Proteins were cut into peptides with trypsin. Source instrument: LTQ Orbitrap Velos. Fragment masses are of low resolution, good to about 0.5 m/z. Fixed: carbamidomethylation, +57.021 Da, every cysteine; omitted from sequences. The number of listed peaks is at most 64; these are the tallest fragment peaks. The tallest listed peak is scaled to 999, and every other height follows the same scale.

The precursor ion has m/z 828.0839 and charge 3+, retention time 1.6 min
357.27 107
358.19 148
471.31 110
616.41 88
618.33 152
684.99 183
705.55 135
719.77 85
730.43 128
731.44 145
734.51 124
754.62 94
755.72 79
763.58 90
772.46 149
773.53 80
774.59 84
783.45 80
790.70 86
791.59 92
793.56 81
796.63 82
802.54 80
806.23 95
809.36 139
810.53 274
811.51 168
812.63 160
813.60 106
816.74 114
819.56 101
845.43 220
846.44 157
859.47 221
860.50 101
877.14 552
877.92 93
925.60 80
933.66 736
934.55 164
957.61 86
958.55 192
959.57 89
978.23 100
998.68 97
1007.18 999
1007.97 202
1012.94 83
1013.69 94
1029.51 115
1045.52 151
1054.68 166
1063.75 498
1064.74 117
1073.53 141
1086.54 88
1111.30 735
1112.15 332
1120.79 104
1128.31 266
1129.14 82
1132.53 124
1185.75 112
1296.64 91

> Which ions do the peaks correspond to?
958.55 is y_7, 1045.52 is y_8, 1132.53 is y_9, 684.99 is y_11^2, 734.51 is y_12^2, 933.66 is y_16^2, 1007.18 is y_17^2, 1063.75 is y_18^2, 1128.31 is y_19^2, 357.27 is b_3, 719.77 is b_13^2, 616.41 is y_4 or y_10^2, 730.43 is y_5 or b_6, 790.70 is y_20^3 or y_13^2, 810.53 is b_15-18^2 or y_14-18^2, 819.56 is y_14^2 or b_15^2, 845.43 is y_6 or b_7, 877.14 is y_15^2 or b_16^2, 959.57 is y_7 13C

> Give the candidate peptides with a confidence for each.
LNELFIDGLVHVSSLDNDYYR, 90%

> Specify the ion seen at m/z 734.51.
Peak m/z 734.51 -> y_12^2: the last 12 residues (VHVSSLDNDYYR), charge 2+.

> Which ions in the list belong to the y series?
y7, y8, y9, y11, y12, y16, y17, y18 and y19.

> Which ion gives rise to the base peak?
Peak m/z 1007.18 -> y_17^2: the last 17 residues (FIDGLVHVSSLDNDYYR), charge 2+.

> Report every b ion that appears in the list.
b3 and b13.